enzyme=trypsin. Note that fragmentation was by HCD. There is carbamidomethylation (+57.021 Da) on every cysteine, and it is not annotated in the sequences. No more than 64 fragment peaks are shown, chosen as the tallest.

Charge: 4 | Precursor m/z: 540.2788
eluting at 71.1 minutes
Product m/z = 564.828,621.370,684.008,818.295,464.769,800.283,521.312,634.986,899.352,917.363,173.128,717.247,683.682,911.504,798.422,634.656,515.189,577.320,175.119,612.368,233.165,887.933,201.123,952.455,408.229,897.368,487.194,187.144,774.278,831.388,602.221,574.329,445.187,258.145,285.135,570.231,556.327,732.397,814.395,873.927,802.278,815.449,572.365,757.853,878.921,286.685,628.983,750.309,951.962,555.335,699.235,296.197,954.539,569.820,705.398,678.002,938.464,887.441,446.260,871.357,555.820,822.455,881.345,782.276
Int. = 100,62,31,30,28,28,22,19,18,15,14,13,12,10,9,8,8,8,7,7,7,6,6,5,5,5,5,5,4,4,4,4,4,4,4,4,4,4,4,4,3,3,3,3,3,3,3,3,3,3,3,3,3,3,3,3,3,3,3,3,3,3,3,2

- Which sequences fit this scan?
  DDFHSDTVLSILNEQRIR (99%)

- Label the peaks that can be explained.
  [(175.119, "y1"), (572.365, "y4"), (286.685, "y4^2"), (815.449, "y6"), (408.229, "y6^2"), (464.769, "y7^2"), (521.312, "y8^2"), (564.828, "y9^2"), (621.370, "y10^2"), (822.455, "y14^2"), (515.189, "b4"), (602.221, "b5"), (717.247, "b6"), (818.295, "b7"), (917.363, "b8"), (555.335, "y4-NH3"), (798.422, "y6-NH3"), (911.504, "y7-NH3"), (555.820, "y9-H2O^2"), (612.368, "y10-H2O^2"), (699.235, "b6-H2O"), (800.283, "b7-H2O"), (899.352, "b8-H2O"), (487.194, "a4"), (173.128, "internal TV-CO"), (201.123, "internal TV"), (285.135, "internal FH")]

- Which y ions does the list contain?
  y1, y4, y6, y7, y8, y9, y10 and y14.

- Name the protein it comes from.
  Zinc finger and BTB domain-containing protein 38 (ZBTB38, Q8NAP3), residues 12 to 29.

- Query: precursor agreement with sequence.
  Calculation gives m/z 540.2776, hence an error of +2.2 ppm.